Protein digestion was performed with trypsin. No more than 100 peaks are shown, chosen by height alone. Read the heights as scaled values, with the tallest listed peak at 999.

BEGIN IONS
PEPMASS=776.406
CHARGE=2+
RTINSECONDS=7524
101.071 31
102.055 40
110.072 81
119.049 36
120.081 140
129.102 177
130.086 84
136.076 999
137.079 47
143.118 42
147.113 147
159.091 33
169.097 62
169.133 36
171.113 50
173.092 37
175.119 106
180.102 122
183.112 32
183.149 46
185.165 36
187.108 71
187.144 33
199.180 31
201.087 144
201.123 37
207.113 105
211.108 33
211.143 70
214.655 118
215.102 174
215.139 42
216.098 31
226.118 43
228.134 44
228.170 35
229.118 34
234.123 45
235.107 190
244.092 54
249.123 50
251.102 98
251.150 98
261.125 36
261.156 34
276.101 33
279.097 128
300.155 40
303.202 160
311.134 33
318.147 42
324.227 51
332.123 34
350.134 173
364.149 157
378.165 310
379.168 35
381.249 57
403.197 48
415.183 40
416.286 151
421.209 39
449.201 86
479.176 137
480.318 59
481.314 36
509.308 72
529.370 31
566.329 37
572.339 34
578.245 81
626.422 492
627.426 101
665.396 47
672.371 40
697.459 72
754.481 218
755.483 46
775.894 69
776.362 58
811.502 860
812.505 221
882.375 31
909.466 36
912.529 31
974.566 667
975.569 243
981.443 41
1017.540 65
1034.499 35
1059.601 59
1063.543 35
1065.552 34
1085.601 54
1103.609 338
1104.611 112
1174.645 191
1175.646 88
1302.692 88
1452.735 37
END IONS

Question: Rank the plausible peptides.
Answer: VDYAEYGGAPLLGVK
P(correct): 0.99

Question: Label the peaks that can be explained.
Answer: 147.113 = y1, 303.202 = y3, 416.286 = y4, 529.370 = y5, 626.422 = y6, 697.459 = y7, 754.481 = y8, 811.502 = y9, 974.566 = y10, 1103.609 = y11, 1174.645 = y12, 1452.735 = y14, 215.102 = b2, 378.165 = b3, 449.201 = b4, 578.245 = b5, 129.102 = y1-H2O, 130.086 = y1-NH3, 228.170 = y2-H2O, 1085.601 = y11-H2O, 187.108 = a2, 421.209 = a4, 143.118 = int LG-CO, 169.097 = int AP, 171.113 = int LG, 173.092 = int AE-CO, 183.149 = int PL-CO, 201.087 = int AE, 207.113 = int YA-CO, 211.143 = int PL, 226.118 = int GAP, 235.107 = int YA, 251.102 = int DY-CO, 279.097 = int DY, 324.227 = int PLL, 350.134 = int DYA, 364.149 = int YAE, 381.249 = int PLLG, 479.176 = int DYAE, 480.318 = int PLLGV, 102.055 = imm. E, 136.076 = imm. Y, 137.079 = imm. Y 13C, 379.168 = b3 13C, 627.426 = y6 13C, 755.483 = y8 13C, 812.505 = y9 13C, 975.569 = y10 13C, 1104.611 = y11 13C, 1175.646 = y12 13C

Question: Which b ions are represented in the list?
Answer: b2, b3, b4 and b5.